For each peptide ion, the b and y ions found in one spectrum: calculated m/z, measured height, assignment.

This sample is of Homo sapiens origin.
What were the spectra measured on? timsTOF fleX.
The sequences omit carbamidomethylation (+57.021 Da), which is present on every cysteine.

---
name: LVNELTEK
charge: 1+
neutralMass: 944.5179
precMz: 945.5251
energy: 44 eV
MZ: [377.203,456.245,569.329,619.330,670.377,733.373,799.420]
y: [0.363,1.000,0.220,0.242,0.670,0.802,0.396]
label: ["y3","b4","b5","y5","b6","y6","b7"]

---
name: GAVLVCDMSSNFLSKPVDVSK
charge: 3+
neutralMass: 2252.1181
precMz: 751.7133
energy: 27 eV
MZ: [228.134,333.213,341.218,440.287,448.240,486.790,560.324,600.317,644.361,660.862,704.378,715.344,769.898,772.456,805.389,827.411,846.385,859.488,907.427,933.417,956.961,972.572,1013.503,1063.037,1134.492,1407.748]
y: [0.320,0.225,0.498,0.510,0.304,0.415,0.316,0.364,0.213,0.237,0.253,0.253,0.198,0.190,0.225,0.715,0.079,0.083,0.929,0.209,1.000,0.107,0.466,0.510,0.245,0.249]
label: ["b3","y3","b4","b5","y4","y9++","y10++","b6","y6","y12++","y13++","b7","y14++","y7","b15++","y15++","b8","y8","y16++","b9","y17++","y9","y18++","y19++","b11","y13"]

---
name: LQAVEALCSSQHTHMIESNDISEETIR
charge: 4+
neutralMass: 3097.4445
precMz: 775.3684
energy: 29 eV
MZ: [242.150,541.298,582.281,647.336,734.368,847.452,1126.507]
y: [0.478,0.464,0.348,0.406,1.000,0.210,0.420]
label: ["b2","b5","y10++","y5","y6","y7","b20++"]

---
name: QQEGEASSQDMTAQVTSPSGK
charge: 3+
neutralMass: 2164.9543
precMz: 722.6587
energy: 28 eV
MZ: [386.167,388.219,402.217,437.735,475.251,488.259,572.231,576.299,611.293,643.268,675.367,718.838,730.300,797.872,803.426,817.332,874.463,890.905,945.391,955.426,975.511,1019.455,1060.418,1106.551,1191.458,1292.506,1363.543]
y: [0.304,0.380,0.603,0.451,0.359,0.522,0.489,1.000,0.549,0.272,0.332,0.435,0.413,0.353,0.620,0.266,0.674,0.408,0.277,0.348,0.489,0.207,0.332,0.185,0.272,0.353,0.272]
label: ["b3","y4","y8++","y9++","y5","y10++","b5","y6","y12++","b6","y7","y14++","b7","y16++","y8","b8","y9","y18++","b9","y19++","y10","y20++","b10","y11","b11","b12","b13"]

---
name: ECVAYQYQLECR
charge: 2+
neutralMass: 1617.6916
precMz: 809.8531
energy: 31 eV
MZ: [290.081,335.150,389.149,460.186,464.192,577.276,623.249,705.335,751.308,868.398,914.371,996.457,1155.514,1159.520,1230.557,1329.626]
y: [0.296,0.451,0.922,0.387,0.683,0.521,0.591,0.500,0.521,0.655,0.317,0.352,0.331,1.000,0.338,0.408]
label: ["b2","y2","b3","b4","y3","y4","b5","y5","b6","y6","b7","y7","b9","y8","y9","y10"]

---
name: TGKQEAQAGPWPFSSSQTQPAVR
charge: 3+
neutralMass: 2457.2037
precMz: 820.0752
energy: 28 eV
MZ: [415.230,442.277,544.273,570.336,577.783,615.310,652.833,671.383,699.844,743.360,743.368,799.442,814.405,822.910,858.429,871.427,886.474,944.945,973.506,1008.974,1060.538,1142.553,1154.559,1207.607,1304.659]
y: [0.636,0.679,0.386,0.636,0.593,0.357,0.829,0.479,0.514,0.743,0.129,0.157,1.000,0.457,0.557,0.457,0.329,0.329,0.157,0.686,0.279,0.628,0.457,0.229,0.243]
label: ["b4","y4","b5","y5","b11++","b6","y12++","y6","b13++","b14++","b7","y7","b8","y15++","y16++","b9","y8","b18++","y9","b19++","y10","b22++","b11","y11","y12"]

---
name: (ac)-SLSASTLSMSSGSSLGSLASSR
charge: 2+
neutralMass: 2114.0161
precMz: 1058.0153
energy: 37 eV
MZ: [789.399,790.442,920.439,1238.557,1325.589]
y: [0.329,1.000,0.429,0.275,0.745]
label: ["b8","y8","b9","b13","b14"]

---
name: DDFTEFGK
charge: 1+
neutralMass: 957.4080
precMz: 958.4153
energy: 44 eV
MZ: [351.203,479.177,480.245,608.220,728.361,755.288,812.310]
y: [0.471,0.863,0.941,1.000,0.510,0.412,0.980]
label: ["y3","b4","y4","b5","y6","b6","b7"]

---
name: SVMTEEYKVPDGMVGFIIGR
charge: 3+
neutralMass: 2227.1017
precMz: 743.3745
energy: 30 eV
MZ: [303.192,345.224,381.237,419.196,458.309,548.238,581.308,605.377,630.842,662.398,668.808,694.890,734.328,761.467,783.863,812.373,840.943,905.464,942.450,949.529,955.988,968.439,998.992,1021.508,1064.556,1067.508,1161.609,1260.677,1279.588,1336.609,1467.649]
y: [0.693,0.443,0.443,0.414,0.371,0.486,0.550,0.979,0.693,0.443,0.579,0.379,1.000,0.428,0.322,0.436,1.000,0.236,0.464,0.071,0.357,0.400,0.343,0.636,0.379,0.371,0.079,0.521,0.264,0.357,0.214]
label: ["y5++","y3","y7++","b4","y4","b5","y11++","y5","y12++","y6","b12++","y13++","b13++","y7","b14++","b15++","y15++","y16++","b17++","y9","y17++","b8","b18++","y18++","y10","b9","y11","y12","b11","b12","b13"]